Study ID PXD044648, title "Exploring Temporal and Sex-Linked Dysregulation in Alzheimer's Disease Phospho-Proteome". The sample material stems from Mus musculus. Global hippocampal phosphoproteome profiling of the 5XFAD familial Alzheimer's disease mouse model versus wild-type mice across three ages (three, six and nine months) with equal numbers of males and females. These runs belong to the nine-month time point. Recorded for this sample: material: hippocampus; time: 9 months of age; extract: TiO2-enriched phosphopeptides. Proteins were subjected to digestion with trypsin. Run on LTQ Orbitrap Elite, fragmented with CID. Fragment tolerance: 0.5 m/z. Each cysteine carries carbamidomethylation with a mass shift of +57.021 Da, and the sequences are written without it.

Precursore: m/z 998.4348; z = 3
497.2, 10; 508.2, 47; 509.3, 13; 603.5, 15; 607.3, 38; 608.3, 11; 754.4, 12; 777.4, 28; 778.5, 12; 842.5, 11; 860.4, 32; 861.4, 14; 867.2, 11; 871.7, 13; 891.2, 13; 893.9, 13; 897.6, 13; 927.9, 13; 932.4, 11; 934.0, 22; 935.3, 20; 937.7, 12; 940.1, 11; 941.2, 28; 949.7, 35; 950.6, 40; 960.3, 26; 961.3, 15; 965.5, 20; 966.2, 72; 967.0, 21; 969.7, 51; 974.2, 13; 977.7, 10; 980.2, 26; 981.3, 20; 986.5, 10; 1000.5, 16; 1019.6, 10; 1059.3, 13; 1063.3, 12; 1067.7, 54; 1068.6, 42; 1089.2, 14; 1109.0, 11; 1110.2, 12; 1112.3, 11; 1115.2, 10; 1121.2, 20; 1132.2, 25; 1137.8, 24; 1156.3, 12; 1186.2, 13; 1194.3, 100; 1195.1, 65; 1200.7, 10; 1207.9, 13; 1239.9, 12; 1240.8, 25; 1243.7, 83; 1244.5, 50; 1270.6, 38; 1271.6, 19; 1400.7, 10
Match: ADQSISEEPGWEEEEEELEGIVPS(ph)PK (0.90)
Elemental formula: C125H190N29O54P | Theoretical neutral mass: 2992.2751 Da | Mass error: +2.5 ppm | Matched intensity: 40% | Cleavages seen: 9 of 25 | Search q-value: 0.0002 | Organism: Mus musculus | Precursor neutral mass: 2992.283 Da
Ions assigned:
b5-H2O: 497.2
y4: 508.2
y5: 607.3
y5 13C: 608.3
y7: 777.4
y7 13C: 778.5
b8: 860.4
b8 13C: 861.4
y15^2: 897.6
parent-H3PO4^3: 966.2
y9: 1019.6
y18^2: 1067.7
b19^2: 1109.0
y19^2: 1132.2
b20^2: 1137.8
b21^2: 1194.3
b11: 1200.7
y21^2: 1239.9
b22^2: 1243.7